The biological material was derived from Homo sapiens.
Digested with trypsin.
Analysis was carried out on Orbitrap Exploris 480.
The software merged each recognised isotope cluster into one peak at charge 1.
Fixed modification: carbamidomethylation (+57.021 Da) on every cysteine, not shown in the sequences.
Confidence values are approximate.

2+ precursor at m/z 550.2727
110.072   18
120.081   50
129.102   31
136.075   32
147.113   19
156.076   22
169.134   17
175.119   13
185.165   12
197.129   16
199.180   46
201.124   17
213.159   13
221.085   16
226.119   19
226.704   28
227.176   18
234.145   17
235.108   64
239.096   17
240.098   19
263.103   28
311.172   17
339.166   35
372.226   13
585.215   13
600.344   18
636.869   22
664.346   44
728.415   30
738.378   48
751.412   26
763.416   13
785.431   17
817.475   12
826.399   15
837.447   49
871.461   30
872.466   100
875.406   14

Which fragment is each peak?
147.113 is y1, 234.145 is y2, 738.378 is y6, 837.447 is y7, 263.103 is b2, 129.102 is y1-H2O, 235.108 is a2, 120.081 is imm(F), 136.075 is imm(Y)

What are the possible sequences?
DFVNNYLSK
Match confidence: 99%
Also possible: -

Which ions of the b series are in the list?
b2.

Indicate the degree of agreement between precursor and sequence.
Since the calculated m/z is 550.2746, the error works out to -3.4 ppm.

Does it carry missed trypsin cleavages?
None present.